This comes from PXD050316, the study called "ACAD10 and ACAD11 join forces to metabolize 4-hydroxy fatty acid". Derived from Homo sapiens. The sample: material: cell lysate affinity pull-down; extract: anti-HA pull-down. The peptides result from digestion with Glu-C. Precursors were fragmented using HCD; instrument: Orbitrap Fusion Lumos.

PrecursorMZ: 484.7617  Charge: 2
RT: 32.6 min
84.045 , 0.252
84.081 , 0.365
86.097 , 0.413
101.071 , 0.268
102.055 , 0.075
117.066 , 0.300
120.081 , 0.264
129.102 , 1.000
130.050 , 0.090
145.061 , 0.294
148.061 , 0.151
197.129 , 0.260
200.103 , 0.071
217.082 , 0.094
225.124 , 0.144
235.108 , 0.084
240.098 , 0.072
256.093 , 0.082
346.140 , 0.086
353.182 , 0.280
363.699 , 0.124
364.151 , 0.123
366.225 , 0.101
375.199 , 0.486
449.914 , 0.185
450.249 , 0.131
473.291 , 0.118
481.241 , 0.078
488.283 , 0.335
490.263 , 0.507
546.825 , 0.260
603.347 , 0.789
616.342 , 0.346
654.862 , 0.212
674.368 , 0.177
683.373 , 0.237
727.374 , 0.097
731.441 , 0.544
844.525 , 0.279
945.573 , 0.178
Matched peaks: a1 = 84.045, immonium L/I = 86.097, immonium Q = 101.071, immonium E = 102.055, y1-H2O = 130.050, y1 = 148.061, a2 = 197.129, b2 = 225.124, b3 = 353.182, y6-H2O++ = 363.699, y3 = 375.199, b4 = 481.241, y4 = 488.283, y5 = 616.342, y6-NH3 = 727.374
Shortlist:
* [Gln->pyro-Glu]-QLQQIRAE [confident, 99%]
Formula: C41H69N13O14 | Monoisotopic mass: 967.5087 Da | Precursor error: +0.2 ppm | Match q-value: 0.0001 | Species: Homo sapiens | Neutral mass: 967.509 Da | Order not shown by the fragments: Q1-L2, R6-A7